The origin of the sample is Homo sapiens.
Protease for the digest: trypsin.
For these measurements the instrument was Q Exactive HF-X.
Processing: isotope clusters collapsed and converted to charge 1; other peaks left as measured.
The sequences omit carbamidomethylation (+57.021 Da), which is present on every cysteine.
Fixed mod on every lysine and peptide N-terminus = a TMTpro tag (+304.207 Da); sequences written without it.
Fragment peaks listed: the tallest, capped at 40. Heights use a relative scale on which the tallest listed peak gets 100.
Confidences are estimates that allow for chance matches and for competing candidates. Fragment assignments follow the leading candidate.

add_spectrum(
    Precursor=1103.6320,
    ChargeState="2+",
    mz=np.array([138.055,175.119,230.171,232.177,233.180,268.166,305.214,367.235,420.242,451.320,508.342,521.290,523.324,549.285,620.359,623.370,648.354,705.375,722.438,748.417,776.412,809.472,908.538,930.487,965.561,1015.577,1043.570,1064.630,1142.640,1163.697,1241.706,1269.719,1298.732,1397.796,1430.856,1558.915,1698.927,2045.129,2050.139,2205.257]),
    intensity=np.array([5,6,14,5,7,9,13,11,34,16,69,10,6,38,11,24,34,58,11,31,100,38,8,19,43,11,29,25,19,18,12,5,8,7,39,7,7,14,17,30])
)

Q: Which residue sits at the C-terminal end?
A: That is lysine (K).

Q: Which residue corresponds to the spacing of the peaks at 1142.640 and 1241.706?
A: The residue mass of valine (V) is 99.068, which matches the gap of 99.066.

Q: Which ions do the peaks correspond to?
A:
ion	m/z
internal PGI	268.166
whole tag	305.214
internal PGIV	367.235
b(1)+	420.242
y(1)+	451.320
y(2)+	508.342
a(2)+	521.290
internal PGIVVG	523.324
b(2)+	549.285
a(3)+	620.359
y(3)+	623.370
b(3)+	648.354
b(4)+	705.375
y(4)+	722.438
a(5)+	748.417
b(5)+	776.412
y(5)+	809.472
y(6)+	908.538
b(7)+	930.487
y(7)+	965.561
a(8)+	1015.577
b(8)+	1043.570
y(8)+	1064.630
b(9)+	1142.640
y(9)+	1163.697
b(10)+	1241.706
b(11)+	1298.732
b(12)+	1397.796
y(12)+	1430.856
y(14)+	1558.915
b(15)+	1698.927

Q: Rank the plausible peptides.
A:
  DEVGAPGIVVGVSVDGK 99%

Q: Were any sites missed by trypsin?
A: The peptide contains none.

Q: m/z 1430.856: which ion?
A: The peak at m/z 1430.856 is assigned to y(12)+, which represents the last 12 residues (PGIVVGVSVDGK), charge 1+.